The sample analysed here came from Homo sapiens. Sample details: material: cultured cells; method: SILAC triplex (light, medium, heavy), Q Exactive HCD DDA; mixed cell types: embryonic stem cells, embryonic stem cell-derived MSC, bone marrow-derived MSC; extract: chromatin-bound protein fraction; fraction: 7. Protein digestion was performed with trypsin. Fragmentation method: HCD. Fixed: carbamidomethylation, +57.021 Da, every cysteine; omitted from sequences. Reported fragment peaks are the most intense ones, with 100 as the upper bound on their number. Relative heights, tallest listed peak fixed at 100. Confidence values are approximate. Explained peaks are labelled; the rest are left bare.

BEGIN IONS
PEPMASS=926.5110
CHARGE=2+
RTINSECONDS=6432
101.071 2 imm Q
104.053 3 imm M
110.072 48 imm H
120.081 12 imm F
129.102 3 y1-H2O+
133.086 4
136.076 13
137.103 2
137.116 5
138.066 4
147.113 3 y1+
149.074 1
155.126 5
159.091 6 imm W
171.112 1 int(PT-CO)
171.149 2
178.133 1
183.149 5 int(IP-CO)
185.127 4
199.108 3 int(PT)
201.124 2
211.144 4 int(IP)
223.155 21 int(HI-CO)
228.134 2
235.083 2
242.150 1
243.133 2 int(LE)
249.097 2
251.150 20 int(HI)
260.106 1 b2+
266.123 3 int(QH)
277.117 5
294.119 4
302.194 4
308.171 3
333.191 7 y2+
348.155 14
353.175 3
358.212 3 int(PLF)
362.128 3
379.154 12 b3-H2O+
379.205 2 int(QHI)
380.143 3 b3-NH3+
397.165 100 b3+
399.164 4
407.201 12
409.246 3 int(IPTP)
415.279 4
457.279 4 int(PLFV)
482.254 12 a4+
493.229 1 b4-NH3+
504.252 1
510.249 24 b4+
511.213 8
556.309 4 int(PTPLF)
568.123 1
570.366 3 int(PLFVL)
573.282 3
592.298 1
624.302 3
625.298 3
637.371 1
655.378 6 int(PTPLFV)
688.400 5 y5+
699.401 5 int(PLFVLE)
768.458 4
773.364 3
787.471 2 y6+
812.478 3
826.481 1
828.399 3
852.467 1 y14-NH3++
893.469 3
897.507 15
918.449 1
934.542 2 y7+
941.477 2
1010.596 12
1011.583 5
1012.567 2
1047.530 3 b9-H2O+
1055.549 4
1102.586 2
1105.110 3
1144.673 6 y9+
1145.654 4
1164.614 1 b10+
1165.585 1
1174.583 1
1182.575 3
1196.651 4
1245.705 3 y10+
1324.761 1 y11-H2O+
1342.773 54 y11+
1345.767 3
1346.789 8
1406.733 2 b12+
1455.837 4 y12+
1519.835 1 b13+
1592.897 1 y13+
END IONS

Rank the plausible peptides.
1. MQHIPTPLFVLEIWK 99%

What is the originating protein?
Mediator of RNA polymerase II transcription subunit 24 (MED24, O75448), residues 273 to 287.

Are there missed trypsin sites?
Zero.

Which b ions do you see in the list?
b2, b3, b4, b10, b12 and b13.

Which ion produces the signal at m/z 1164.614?
The peak at m/z 1164.614 comes from b10+, that is, the first 10 residues (MQHIPTPLFV), charge 1+.